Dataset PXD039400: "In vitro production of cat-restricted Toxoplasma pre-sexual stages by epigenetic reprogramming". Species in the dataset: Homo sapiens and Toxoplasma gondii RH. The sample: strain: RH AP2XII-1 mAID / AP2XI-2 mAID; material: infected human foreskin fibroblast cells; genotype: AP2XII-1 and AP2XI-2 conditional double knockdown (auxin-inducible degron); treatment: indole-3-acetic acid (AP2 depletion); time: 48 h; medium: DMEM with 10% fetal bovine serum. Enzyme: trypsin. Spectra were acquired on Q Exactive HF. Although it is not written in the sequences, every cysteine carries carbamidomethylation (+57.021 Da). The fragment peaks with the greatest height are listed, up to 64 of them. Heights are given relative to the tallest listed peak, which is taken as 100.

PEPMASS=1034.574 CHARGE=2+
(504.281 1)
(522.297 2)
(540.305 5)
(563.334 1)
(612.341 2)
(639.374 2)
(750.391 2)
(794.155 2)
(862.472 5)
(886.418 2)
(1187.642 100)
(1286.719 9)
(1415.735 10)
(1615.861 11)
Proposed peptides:
1. ELPLSLEVPVEGLEIFAGR 90%
Molecular formula: C95H154N22O29 | Cleavages seen: 7 of 18 | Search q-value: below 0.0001 | Stretches of unproven order: E1-L4, P9-E11, G12-E14, I15-R19
Interpreted peaks:
522.297: b5-H2O
540.305: b5
563.334: y5
639.374: PLSLEV internal
862.472: y8
1187.642: y11
1286.719: y12
1415.735: y13
1615.861: y15